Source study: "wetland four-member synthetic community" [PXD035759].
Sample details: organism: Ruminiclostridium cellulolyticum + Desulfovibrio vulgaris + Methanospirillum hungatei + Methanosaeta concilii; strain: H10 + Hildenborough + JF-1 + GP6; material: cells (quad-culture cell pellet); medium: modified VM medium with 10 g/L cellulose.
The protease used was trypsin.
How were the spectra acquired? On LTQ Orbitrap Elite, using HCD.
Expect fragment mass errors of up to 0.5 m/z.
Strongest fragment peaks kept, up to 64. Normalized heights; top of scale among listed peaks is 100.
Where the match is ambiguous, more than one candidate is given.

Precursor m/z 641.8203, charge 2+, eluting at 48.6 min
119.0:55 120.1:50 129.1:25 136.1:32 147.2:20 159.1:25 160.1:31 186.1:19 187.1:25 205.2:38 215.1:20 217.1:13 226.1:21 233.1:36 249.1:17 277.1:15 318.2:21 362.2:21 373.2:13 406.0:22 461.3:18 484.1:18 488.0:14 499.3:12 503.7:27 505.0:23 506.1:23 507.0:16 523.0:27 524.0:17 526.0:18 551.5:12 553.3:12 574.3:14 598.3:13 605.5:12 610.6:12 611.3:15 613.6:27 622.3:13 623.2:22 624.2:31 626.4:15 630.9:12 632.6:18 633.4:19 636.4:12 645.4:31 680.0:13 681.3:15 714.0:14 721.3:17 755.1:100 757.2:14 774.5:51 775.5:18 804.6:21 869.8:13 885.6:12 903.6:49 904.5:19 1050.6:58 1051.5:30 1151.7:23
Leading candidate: MTFEEAINSIK
ID confidence: very strong, 99%
Other contenders: none in contention
Mods: none
Molecular formula: C56H91N13O19S
Mass error: -1.1 ppm
Intensity explained: 36%
Backbone bonds with an ion: 8 of 10
From protein: Nicotinate-nucleotide--dimethylbenzimidazole phosphoribosyltransferase (cobT, B8I7A3)
Position in protein: 1-11
Species: Ruminiclostridium cellulolyticum
Neutral mass: 1281.626 Da
Order not fixed by the main ion series: N8-I10
Labelled peaks: imm(F) at 120.1, y1-H2O at 129.1, y1 at 147.2, a2 at 205.2, b2-H2O at 215.1, b2 at 233.1, b3-H2O at 362.2, y4 at 461.3, y9^2+ at 526.0, y5 at 574.3, y6 at 645.4, y7 at 774.5, y7 M+1 at 775.5, y8 at 903.6, y8 M+1 at 904.5, y9 at 1050.6, y9 M+1 at 1051.5, y10 at 1151.7